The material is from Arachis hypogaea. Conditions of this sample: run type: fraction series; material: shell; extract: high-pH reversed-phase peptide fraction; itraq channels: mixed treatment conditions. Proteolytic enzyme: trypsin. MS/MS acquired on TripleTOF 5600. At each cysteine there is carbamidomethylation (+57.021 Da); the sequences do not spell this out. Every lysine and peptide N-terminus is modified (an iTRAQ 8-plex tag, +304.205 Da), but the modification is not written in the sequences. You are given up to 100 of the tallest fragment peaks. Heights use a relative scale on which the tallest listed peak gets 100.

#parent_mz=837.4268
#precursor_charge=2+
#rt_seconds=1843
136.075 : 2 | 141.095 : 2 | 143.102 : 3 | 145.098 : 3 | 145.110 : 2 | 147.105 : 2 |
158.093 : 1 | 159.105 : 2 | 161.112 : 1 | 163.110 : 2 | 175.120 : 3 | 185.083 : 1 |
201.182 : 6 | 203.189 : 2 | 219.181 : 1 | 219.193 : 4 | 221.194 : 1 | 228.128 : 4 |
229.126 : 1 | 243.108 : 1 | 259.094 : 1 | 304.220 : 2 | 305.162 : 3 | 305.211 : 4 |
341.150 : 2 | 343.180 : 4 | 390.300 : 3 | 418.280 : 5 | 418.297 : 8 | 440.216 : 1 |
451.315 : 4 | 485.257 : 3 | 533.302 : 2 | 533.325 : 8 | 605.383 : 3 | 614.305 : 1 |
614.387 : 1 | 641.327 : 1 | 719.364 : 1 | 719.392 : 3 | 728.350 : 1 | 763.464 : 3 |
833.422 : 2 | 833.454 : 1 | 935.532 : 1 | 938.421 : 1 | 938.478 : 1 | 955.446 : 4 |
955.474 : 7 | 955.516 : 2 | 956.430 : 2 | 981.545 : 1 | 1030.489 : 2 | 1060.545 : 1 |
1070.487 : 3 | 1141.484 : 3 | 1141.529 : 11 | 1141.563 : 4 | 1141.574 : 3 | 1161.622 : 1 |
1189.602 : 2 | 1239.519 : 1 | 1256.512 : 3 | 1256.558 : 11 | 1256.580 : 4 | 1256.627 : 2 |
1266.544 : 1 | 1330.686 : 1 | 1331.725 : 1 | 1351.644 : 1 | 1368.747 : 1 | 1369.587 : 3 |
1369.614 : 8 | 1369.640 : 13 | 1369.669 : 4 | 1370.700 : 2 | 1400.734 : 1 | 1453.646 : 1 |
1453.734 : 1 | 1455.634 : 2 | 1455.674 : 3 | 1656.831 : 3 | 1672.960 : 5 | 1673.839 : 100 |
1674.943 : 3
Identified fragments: 175.120 [y1+]; 485.257 [y3+]; 614.305 [y4+]; 728.350 [y5+]; 955.474 [y7+]; 1070.487 [y8+]; 1141.529 [y9+]; 1256.558 [y10+]; 418.297 [b1+]; 533.325 [b2+]; 719.392 [b4+]; 833.422 [b5+]; 1060.545 [b7+]; 1189.602 [b8+]; 158.093 [y1-NH3+]; 305.162 [y2-NH3+]; 938.421 [y7-NH3+]; 1239.519 [y10-NH3+]; 390.300 [a1+]; 1673.839 [precursor+]; 136.075 [Y immonium]; 305.211 [tag ion]
What it could be:
#1 IDADNLNEYFR	99%
Chemical formula: C67[13C]7H112N19[15N]O24 | Error: +1.6 ppm | Cleavages seen: 9 of 10 | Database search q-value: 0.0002 | Observed mass: 1672.839 Da